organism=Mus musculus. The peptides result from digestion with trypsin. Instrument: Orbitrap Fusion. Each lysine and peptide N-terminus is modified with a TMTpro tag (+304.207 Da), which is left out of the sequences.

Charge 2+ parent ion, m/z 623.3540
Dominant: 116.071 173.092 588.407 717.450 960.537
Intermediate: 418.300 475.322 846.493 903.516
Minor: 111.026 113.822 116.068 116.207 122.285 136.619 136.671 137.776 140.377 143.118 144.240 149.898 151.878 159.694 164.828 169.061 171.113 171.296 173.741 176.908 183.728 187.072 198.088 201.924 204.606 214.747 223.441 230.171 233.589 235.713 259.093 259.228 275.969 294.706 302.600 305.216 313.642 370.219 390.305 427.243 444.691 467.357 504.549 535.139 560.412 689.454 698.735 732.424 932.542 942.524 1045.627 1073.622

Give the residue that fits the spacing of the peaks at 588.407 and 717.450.
They sit 129.043 apart, and that matches glutamate (E) (residue mass 129.043).

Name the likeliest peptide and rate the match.
LGLEEGGLGP (99%)

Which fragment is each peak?
116.071	y1
143.118	GL-CO internal
169.061	EG-H2O internal
171.113	GL internal
173.092	y2
187.072	EG internal
259.093	EE internal
305.216	intact tag
390.305	a1
418.300	b1
475.322	b2
560.412	a3
588.407	b3
689.454	a4
717.450	b4
846.493	b5
903.516	b6
932.542	a7
942.524	b7-H2O
960.537	b7
1045.627	a8
1073.622	b8

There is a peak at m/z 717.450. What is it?
What appears at m/z 717.450 is b4, namely the first 4 residues (LGLE), charge 1+.